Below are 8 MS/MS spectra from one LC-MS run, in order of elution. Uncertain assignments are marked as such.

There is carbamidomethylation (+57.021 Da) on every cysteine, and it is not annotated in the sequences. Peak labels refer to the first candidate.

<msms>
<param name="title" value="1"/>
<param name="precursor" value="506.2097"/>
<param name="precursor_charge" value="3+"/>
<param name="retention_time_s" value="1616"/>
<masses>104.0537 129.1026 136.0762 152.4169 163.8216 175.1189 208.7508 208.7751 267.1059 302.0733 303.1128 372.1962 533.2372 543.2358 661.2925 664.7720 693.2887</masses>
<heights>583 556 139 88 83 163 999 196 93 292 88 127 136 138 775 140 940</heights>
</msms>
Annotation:
y1 +R: 175.12
y8²⁺: 543.24
y10²⁺ +NE: 664.77
y11²⁺ +G: 693.29
b3 +MGN: 303.11
y11-CH4SO²⁺: 661.29
immonium M: 104.05
immonium Y: 136.08
Suggested sequence: MGNEYDREEM[Oxidation]AR
How sure: 0.90
Chemical formula: C59H93N19O24S2 | Calculated mass: 1515.6082 Da | Precursor mass error: -0.6 ppm | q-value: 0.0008

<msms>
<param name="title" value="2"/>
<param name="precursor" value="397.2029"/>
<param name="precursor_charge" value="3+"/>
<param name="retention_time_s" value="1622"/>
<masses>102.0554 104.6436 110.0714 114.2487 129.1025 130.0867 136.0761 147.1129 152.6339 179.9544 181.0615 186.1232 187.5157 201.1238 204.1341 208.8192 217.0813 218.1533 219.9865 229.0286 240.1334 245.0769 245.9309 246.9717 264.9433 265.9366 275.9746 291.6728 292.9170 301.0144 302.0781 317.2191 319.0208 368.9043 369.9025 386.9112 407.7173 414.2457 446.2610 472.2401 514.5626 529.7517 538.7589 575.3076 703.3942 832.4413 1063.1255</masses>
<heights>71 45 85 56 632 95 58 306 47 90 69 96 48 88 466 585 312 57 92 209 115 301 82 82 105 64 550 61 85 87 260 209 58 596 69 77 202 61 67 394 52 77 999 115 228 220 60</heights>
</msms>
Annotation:
y1 +K: 147.11
y2 +G: 204.13
y3 +L: 317.22
y4 +E: 446.26
y5 +E: 575.31
y6 +K: 703.39
y7 +E: 832.44
y9²⁺ +DE: 538.76
y1-H2O: 129.10
y1-NH3: 130.09
y2-H2O: 186.12
y7-H2O²⁺: 407.72
y8-H2O²⁺: 472.24
y9-H2O²⁺: 529.75
a2: 201.12
immonium E: 102.06
Suggested sequence: IDEEKEELGK
How sure: 0.99
Chemical formula: C50H84N12O21 | Calculated mass: 1188.5874 Da | Precursor mass error: -0.4 ppm | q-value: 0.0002

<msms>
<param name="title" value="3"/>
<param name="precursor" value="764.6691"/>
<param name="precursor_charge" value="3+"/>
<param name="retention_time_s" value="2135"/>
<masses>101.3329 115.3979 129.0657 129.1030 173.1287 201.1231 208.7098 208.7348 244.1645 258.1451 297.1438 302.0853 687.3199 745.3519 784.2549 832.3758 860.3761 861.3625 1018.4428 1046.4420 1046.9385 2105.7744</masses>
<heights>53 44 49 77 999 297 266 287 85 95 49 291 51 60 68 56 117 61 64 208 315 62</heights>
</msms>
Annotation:
y2 +PK: 244.16
y7: 745.35
y8 +D: 860.38
y20²⁺: 1046.44
b2 +SI: 201.12
b3 +G: 258.15
y1-H2O: 129.10
a2: 173.13
int. GA: 129.07
y20²⁺ iso1: 1046.94
Suggested sequence: SIGAEDDKPSAM[Oxidation]DVDSENGNPK
How sure: 0.60

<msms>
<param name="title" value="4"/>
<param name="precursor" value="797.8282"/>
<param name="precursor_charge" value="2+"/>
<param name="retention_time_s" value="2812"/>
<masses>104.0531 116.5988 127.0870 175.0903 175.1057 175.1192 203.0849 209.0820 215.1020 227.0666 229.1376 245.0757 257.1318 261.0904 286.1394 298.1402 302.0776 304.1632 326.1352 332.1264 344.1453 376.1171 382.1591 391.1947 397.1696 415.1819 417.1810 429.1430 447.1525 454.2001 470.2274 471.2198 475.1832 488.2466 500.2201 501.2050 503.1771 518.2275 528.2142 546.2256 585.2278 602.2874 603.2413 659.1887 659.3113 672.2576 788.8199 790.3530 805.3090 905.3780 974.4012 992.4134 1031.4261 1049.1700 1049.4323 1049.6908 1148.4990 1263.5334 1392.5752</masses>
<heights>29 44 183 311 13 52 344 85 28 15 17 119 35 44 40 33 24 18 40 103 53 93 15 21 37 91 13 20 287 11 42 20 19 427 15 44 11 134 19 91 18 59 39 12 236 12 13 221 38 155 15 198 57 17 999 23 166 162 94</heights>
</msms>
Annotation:
y1 +R: 175.12
y2 +E: 304.16
y3 +S: 391.19
y4 +P: 488.25
y5 +N: 602.29
y6 +G: 659.31
y7 +M: 790.35
y8 +D: 905.38
y9 +S: 992.41
y10 +G: 1049.43
y11 +V: 1148.50
y12 +D: 1263.53
y13 +E: 1392.58
b2 +AM: 203.08
b3 +E: 332.13
b4 +D: 447.15
b5 +V: 546.23
b6 +G: 603.24
b8 +SD: 805.31
y4-NH3: 471.22
y9-H2O: 974.40
y10-H2O: 1031.43
b4-H2O: 429.14
b5-H2O: 528.21
b6-H2O: 585.23
b7-H2O: 672.26
a2: 175.09
a5: 518.23
prec-H2O²⁺: 788.82
int. DV: 215.10
int. ED-H2O: 227.07
int. ED: 245.08
int. ME: 261.09
int. EDV-H2O: 326.14
int. EDV: 344.15
int. MED: 376.12
int. MEDV: 475.18
immonium M: 104.05
Suggested sequence: AMEDVGSDMGNPSER
How sure: 0.99
Chemical formula: C61H99N19O27S2 | Calculated mass: 1593.6399 Da | Precursor mass error: +1.2 ppm | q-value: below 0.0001

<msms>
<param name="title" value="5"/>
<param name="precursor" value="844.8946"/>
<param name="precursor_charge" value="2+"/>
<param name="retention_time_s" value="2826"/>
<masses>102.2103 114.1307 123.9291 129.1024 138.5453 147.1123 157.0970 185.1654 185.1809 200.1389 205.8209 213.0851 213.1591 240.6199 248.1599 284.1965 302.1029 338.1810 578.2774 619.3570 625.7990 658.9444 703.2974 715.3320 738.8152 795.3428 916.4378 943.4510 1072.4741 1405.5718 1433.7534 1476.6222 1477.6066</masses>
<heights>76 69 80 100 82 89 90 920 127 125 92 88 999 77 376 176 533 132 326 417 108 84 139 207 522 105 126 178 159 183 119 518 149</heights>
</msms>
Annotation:
y1 +K: 147.11
y2 +T: 248.16
y5 +SNE: 578.28
y6 +H: 715.33
y8 +LD: 943.45
y12²⁺: 703.30
y13 +A: 1476.62
y13²⁺: 738.82
b2 +VL: 213.16
b3 +A: 284.20
y1-H2O: 129.10
a2: 185.17
Suggested sequence: VLASDMELDHSNETK
How sure: 0.99
Chemical formula: C69H113N19O28S | Calculated mass: 1687.7723 Da | Precursor mass error: +1.4 ppm | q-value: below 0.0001

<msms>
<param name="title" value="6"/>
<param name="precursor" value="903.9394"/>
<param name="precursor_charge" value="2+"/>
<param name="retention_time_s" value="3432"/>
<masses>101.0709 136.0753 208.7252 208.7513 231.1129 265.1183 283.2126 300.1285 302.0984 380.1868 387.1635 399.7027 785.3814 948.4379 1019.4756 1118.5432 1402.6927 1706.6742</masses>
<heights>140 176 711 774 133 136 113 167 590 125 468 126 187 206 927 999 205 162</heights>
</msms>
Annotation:
y7: 785.38
y8 +Y: 948.44
y9 +A: 1019.48
y10 +V: 1118.54
y13 +GNI: 1402.69
b3-H2O: 387.16
int. QGN: 300.13
int. DEG: 302.10
immonium Q: 101.07
immonium Y: 136.08
Suggested sequence: EFQGNIVAYDEGHTVK
How sure: 0.90
Chemical formula: C80H119N21O27 | Calculated mass: 1805.8584 Da | Precursor mass error: +3.2 ppm | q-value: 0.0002

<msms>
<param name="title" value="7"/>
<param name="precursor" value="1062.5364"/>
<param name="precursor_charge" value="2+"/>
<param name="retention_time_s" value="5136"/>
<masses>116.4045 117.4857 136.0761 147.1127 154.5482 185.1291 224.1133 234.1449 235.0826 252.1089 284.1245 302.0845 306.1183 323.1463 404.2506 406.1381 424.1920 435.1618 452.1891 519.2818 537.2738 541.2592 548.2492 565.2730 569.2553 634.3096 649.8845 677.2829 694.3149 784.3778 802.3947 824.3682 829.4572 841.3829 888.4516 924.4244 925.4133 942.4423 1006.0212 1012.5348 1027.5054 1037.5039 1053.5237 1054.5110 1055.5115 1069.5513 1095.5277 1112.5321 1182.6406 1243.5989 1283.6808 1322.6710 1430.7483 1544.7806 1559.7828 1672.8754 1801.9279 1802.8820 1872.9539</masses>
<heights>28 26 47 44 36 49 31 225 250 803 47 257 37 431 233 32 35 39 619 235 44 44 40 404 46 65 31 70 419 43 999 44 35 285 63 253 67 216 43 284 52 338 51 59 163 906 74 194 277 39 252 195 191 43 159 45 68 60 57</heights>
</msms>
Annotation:
y1 +K: 147.11
y2 +S: 234.14
y4 +GI: 404.25
y5 +D: 519.28
y6 +D: 634.31
y8 +PA: 802.39
y10 +PI: 1012.53
y11 +G: 1069.55
y12 +I: 1182.64
y13 +T: 1283.68
y14 +F: 1430.75
y15 +E: 1559.78
y16 +I: 1672.88
y17 +E: 1801.93
y18 +A: 1872.95
b2 +NH: 252.11
b3 +A: 323.15
b4 +E: 452.19
b5 +I: 565.27
b6 +E: 694.31
b7 +F: 841.38
b9 +TI: 1055.51
b10 +G: 1112.53
b12 +PI: 1322.67
y8-H2O: 784.38
b2-NH3: 235.08
b3-NH3: 306.12
b4-NH3: 435.16
b5-NH3: 548.25
b6-NH3: 677.28
b8-H2O: 924.42
b8-NH3: 925.41
b9-H2O: 1037.50
a2: 224.11
a4: 424.19
a5: 537.27
prec-H2O²⁺: 1053.52
int. PAD: 284.12
int. PADDGI: 569.26
Suggested sequence: NHAEIEFTIGPIPADDGISK
How sure: 0.99
Chemical formula: C94H146N24O32 | Calculated mass: 2123.0535 Da | Precursor mass error: +2.2 ppm | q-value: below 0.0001

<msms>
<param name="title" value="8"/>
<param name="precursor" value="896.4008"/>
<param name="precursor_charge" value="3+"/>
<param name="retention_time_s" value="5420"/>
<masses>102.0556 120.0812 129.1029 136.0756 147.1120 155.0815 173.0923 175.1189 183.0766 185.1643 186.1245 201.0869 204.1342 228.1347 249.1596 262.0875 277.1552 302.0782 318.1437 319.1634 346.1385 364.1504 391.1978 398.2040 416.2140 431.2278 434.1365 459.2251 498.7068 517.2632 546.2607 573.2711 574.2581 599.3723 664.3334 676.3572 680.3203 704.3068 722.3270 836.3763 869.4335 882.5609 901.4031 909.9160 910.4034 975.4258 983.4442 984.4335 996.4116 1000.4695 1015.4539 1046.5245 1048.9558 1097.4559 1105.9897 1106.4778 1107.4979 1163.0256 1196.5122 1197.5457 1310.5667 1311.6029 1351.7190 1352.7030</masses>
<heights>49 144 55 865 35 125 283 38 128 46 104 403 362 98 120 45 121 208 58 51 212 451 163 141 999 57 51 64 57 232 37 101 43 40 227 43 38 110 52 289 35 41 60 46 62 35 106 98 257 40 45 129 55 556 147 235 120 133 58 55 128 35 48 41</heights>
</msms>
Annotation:
y1 +K: 147.11
y2 +G: 204.13
y3 +D: 319.16
y4 +P: 416.21
y5 +T: 517.26
y6 +F: 664.33
y8 +GD: 836.38
y9 +C: 996.41
y9²⁺: 498.71
y10 +T: 1097.46
y11 +V: 1196.51
y12 +N: 1310.57
y17²⁺: 909.92
y18²⁺ +F: 983.44
y19²⁺ +M: 1048.96
y20²⁺ +N: 1105.99
b2 +EA: 201.09
b3 +Y: 364.15
b6 +LNM: 722.33
y1-H2O: 129.10
y2-H2O: 186.12
y4-H2O: 398.20
y17-NH3²⁺: 901.40
b2-H2O: 183.08
b3-H2O: 346.14
b4-H2O: 459.23
b5-H2O: 573.27
b5-NH3: 574.26
b6-H2O: 704.31
b12-H2O²⁺: 680.32
a1: 102.06
a2: 173.09
int. LN: 228.13
int. YL-CO: 249.16
int. TC: 262.09
int. YL: 277.16
int. YLN: 391.20
int. TCGD: 434.14
immonium F: 120.08
immonium Y: 136.08
Suggested sequence: EAYLNMFSGHNLNVTCGDFTPDGK
How sure: 0.99
Chemical formula: C116H171N31O39S2 | Calculated mass: 2686.1792 Da | Precursor mass error: +0.5 ppm | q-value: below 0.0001

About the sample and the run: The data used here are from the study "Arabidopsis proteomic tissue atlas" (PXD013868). Sample source (organism): Arabidopsis thaliana. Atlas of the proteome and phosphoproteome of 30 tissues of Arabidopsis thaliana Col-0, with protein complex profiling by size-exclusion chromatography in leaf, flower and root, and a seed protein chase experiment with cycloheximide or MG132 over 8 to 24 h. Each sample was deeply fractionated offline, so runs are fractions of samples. Tissues homogenized, trypsin digested; full proteome fractionated by hydrophilic strong anion exchange (24 fractions), phosphopeptides IMAC-enriched and basic RP fractionated; native SEC (Superose 6, 80 fractions); DDA on Q Exactive HF. Conditions of this sample: strain: Columbia-0; genotype: wild type. For digestion, trypsin was used. Instrument: Q Exactive HF, HCD.